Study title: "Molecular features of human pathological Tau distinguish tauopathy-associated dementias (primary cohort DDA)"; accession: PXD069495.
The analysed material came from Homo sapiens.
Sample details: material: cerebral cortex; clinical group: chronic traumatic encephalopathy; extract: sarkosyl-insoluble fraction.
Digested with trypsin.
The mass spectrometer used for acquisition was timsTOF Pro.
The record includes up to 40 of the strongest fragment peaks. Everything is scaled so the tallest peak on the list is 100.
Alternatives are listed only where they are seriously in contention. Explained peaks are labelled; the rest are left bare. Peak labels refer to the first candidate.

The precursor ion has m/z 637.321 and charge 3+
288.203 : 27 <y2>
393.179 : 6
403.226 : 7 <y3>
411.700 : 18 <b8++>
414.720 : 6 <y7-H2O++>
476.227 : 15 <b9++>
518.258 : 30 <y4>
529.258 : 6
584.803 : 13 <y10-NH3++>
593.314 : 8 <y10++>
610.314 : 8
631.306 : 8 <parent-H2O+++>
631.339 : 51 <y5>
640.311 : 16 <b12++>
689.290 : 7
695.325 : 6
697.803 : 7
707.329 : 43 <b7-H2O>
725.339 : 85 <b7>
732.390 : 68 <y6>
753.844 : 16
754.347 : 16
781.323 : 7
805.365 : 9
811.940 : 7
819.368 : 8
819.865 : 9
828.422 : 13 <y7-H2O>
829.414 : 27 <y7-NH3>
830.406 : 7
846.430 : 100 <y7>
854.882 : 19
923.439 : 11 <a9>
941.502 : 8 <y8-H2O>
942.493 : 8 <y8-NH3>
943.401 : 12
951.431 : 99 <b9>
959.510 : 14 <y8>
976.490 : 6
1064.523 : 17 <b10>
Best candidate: C[+71.0371]VHGGLSPEINTLDDIR - high, 99%
PTMs: propionamide on C1 | Elemental formula: C80H132N24O28S | Theoretical neutral mass: 1908.9364 Da | Matched intensity: 82% | Backbone bonds with an ion: 9 of 16 | Organism: Homo sapiens | Termini: one end was not made by the enzyme